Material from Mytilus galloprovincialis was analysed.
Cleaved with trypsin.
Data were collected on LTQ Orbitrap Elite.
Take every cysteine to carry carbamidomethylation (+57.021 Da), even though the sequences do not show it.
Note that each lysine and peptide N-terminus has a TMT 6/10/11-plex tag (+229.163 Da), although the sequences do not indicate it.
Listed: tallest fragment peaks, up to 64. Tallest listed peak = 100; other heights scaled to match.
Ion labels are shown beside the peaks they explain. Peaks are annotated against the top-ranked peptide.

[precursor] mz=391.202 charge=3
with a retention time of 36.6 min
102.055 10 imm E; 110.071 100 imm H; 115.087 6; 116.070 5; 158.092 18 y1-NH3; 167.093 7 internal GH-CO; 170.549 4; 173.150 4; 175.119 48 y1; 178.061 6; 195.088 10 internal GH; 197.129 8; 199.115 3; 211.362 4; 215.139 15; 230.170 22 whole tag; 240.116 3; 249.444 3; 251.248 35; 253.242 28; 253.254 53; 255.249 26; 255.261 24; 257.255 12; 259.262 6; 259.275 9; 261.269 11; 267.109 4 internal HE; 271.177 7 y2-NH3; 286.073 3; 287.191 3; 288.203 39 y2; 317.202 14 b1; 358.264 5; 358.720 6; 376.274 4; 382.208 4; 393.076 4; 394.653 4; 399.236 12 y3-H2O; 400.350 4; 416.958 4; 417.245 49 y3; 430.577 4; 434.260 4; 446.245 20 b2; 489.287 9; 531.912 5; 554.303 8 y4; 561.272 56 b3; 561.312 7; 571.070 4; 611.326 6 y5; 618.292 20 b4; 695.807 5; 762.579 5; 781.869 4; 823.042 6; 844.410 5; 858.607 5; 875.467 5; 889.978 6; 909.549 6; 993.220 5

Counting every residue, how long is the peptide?
The peptide has 8 residues.

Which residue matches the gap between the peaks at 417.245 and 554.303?
That is a gap of 137.058, so it matches histidine (H) (residue mass 137.059).

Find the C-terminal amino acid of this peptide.
That is arginine (R).

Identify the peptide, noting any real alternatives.
SEDGHEIR [99%]